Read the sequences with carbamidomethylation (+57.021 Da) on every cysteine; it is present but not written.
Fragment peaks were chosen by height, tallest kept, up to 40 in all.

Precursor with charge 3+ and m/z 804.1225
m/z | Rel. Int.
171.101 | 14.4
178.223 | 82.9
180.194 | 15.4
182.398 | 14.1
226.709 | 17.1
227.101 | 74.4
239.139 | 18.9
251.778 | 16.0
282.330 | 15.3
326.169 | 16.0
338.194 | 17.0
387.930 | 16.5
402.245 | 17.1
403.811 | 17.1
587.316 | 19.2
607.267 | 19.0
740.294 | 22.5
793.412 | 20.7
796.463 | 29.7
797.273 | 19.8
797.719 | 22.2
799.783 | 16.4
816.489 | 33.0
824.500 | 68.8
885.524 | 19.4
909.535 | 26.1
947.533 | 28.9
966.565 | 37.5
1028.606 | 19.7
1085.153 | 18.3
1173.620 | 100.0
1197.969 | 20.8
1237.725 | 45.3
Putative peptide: LIDRANLLGLSAPEMTTLVGGLR
Chance of being right: 90%
Also possible: none found
Molecular formula: C105H184N30O32S | Calculated monoisotopic mass: 2409.3414 Da | Mass error: +1.8 ppm | Share of listed intensity explained: 36% | Protein: Catalase-peroxidase 1 (katG1, A0R609) | Location: 608-630 | Protein's organism: Mycolicibacterium smegmatis | Measured neutral mass: 2409.346 Da | Residues the ladder does not order: L1-L7, L10-A12, P13-E14, T16-V19, G20-R23
Peak assignments: y4 at 402.245, y11²⁺ at 587.316, b7 at 796.463, y8 at 816.489, b8 at 909.535, y9 at 947.533, b9 at 966.565, y11 at 1173.620, b12 at 1237.725

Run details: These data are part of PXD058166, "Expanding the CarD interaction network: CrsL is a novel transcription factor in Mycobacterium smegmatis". Sample from Mycolicibacterium smegmatis. Digestion of the proteins employed trypsin. The instrument was Orbitrap Fusion Lumos, and the fragmentation method was HCD.